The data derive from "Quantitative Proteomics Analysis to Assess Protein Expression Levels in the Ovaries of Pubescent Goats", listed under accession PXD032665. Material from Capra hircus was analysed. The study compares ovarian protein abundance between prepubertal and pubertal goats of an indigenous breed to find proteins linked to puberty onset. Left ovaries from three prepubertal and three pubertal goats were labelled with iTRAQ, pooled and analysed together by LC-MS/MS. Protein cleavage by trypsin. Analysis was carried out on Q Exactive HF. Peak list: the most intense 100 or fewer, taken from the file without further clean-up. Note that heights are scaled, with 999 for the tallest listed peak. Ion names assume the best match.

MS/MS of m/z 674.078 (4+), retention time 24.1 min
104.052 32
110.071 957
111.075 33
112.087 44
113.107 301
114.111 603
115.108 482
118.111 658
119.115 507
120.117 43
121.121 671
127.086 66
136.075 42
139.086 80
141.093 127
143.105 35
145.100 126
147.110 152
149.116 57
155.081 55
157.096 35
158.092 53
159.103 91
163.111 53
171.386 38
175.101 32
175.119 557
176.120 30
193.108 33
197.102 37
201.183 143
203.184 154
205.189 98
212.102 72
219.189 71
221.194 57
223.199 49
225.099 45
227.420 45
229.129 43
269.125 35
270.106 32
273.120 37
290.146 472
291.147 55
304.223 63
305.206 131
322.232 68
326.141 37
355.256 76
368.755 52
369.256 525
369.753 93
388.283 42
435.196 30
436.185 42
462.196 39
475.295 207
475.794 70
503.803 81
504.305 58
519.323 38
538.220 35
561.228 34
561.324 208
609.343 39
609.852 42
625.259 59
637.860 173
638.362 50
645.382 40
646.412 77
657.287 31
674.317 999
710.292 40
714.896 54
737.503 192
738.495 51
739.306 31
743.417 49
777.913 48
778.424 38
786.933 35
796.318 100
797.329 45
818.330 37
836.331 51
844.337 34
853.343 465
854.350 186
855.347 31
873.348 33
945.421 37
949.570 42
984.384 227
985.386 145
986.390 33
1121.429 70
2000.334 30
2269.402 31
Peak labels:
175.119	y1
290.146	y2
462.196	y4
625.259	y5
739.306	y6
796.318	y7
853.343	y8
984.384	y9
1121.429	y10
561.228	y10^2
710.292	y14^2
844.337	y18^2
737.503	b1
369.256	b1^2
475.295	b3^2
503.803	b4^2
637.860	b8^2
714.896	b10^2
743.417	b11^2
786.933	b12^2
158.092	y1-NH3
273.120	y2-NH3
836.331	y8-NH3
777.913	b12-H2O^2
127.086	GP-CO internal
155.081	GP internal
197.102	SH-CO internal
212.102	GPG internal
225.099	SH internal
269.125	GPGG internal
104.052	immonium M
110.071	immonium H
112.087	immonium R-NH3
136.075	immonium Y
113.107	reporter ion
114.111	reporter ion
115.108	reporter ion
118.111	reporter ion
119.115	reporter ion
120.117	reporter ion
121.121	reporter ion
111.075	immonium H iso1
176.120	y1 iso1
291.147	y2 iso1
369.753	b1^2 iso1
475.794	b3^2 iso1
504.305	b4^2 iso1
638.362	b8^2 iso1
854.350	y8 iso1
855.347	y8 iso2
985.386	y9 iso1
986.390	y9 iso2
Best match: (itraq8)-K(itraq8)PDGPGGGPGGSHMGGNYGDDR [confident, 99%]
Monoisotopic mass: 2692.2873 Da; Share of listed intensity explained: 70%; Backbone bonds with an ion: 15 of 21; Observed mass: 2692.283 Da; Peptide ends: one end was not made by the enzyme; Residues whose order the peaks leave open: P2-D3, P5-G8, P9-G10, G19-D20